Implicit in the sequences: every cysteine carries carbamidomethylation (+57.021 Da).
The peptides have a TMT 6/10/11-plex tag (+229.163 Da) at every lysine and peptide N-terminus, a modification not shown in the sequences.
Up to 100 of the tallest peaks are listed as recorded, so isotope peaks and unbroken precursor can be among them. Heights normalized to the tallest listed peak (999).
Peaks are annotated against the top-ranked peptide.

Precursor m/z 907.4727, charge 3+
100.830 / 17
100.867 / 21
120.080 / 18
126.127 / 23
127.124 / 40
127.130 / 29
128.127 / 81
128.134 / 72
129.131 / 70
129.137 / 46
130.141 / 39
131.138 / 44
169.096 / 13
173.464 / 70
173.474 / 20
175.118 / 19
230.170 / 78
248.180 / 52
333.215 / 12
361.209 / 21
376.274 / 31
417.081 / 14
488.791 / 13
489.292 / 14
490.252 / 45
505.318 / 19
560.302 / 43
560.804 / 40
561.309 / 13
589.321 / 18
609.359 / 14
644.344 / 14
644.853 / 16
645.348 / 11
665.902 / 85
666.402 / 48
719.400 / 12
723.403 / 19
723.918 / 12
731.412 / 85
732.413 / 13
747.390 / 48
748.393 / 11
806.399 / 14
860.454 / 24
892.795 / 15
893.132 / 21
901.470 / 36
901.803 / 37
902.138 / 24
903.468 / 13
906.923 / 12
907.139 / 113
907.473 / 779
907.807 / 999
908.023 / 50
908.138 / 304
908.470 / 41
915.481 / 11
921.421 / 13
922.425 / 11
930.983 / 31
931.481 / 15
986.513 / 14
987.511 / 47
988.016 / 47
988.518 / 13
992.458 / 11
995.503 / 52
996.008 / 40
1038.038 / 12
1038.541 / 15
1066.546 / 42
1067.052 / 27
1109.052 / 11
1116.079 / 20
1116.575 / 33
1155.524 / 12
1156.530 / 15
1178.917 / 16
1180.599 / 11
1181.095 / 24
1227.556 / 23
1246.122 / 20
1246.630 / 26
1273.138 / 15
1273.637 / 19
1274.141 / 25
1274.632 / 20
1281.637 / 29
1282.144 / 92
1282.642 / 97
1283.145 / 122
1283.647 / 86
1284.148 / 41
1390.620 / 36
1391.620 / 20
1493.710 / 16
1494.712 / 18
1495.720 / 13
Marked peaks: 376.274 y1, 505.318 y2, 731.412 y4, 860.454 y5, 609.359 y6^2, 665.902 y7^2, 903.468 y11^2, 987.511 y13^2, 1038.038 y14^2, 1066.546 y15^2, 1116.079 y16^2, 1180.599 y17^2, 361.209 b1, 490.252 b2, 589.321 b3, 747.390 b5, 915.481 b7, 986.513 b8, 1390.620 b11, 930.983 b13^2, 995.503 b14^2, 333.215 a1, 901.470 precursor-H2O^3, 907.473 precursor^3, 169.096 internal PA, 230.170 tag ion, 126.127 reporter ion, 127.124 reporter ion, 127.130 reporter ion, 128.127 reporter ion, 128.134 reporter ion, 129.131 reporter ion, 129.137 reporter ion, 130.141 reporter ion, 131.138 reporter ion, 666.402 y7^2+i, 732.413 y4+i, 748.393 b5+i, 901.803 precursor-H2O^3+i, 902.138 precursor-H2O^3+2i, 907.807 precursor^3+i, 908.138 precursor^3+2i, 908.470 precursor^3+3i, 931.481 b13^2+i, 988.016 y13^2+i, 988.518 y13^2+2i, 996.008 b14^2+i, 1038.541 y14^2+i, 1067.052 y15^2+i, 1116.575 y16^2+i, 1181.095 y17^2+i, 1391.620 b11+i
Match: MEVGTPAACEDIKEPEEK, probability 0.99
Molecular formula: C108[13C]12H197N24[15N]3O39S2; Calculated monoisotopic mass: 2719.4017 Da; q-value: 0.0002; Measured neutral mass: 2719.396 Da

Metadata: Sample from Thermochaetoides thermophila. The sample: strain: CGMCC 3.17990; material: mycelium; medium: CCM medium; time: 3 days growth; temperature: 30, 50 and 55 °C mixed in one TMT set; fraction: 3. Proteolysis: trypsin. Acquisition: HCD on Q Exactive Plus.